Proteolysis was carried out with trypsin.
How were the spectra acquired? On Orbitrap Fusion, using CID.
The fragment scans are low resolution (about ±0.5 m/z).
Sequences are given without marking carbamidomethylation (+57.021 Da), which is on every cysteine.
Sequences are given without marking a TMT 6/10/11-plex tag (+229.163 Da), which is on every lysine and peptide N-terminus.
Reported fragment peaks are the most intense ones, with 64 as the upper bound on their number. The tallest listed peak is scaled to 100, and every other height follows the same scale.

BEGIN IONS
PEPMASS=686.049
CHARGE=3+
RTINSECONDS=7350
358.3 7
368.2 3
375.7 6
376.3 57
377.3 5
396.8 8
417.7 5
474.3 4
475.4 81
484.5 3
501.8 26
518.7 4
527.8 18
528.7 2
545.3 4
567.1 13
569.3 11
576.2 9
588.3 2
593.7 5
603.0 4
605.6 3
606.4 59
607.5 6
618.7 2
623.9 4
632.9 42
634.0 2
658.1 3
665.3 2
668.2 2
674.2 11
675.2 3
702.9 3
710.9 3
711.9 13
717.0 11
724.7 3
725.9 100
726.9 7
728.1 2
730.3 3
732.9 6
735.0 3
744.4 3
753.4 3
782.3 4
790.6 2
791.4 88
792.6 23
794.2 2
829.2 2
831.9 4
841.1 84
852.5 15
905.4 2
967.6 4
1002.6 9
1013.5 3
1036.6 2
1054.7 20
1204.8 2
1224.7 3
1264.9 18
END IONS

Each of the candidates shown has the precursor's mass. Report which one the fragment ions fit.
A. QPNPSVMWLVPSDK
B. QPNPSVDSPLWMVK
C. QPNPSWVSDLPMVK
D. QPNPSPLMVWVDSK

Candidate B. Matched ions (b and y): 9 for A, 19 for B, 7 for C and 5 for D.

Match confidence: firm
Peak assignments:
376.3 → y1
475.4 → y2
606.4 → y3
396.8 → y4++
1002.6 → y6
501.8 → y6++
545.3 → y7++
1204.8 → y8
603.0 → y8++
744.4 → y11++
358.3 → b1
569.3 → b3
753.4 → b5
852.5 → b6
967.6 → b7
484.5 → b7++
1054.7 → b8
527.8 → b8++
576.2 → b9++
1264.9 → b10
632.9 → b10++
725.9 → b11++
791.4 → b12++
841.1 → b13++
623.9 → b10-H2O++
717.0 → b11-H2O++
831.9 → b13-H2O++
377.3 → y1 isotope
607.5 → y3 isotope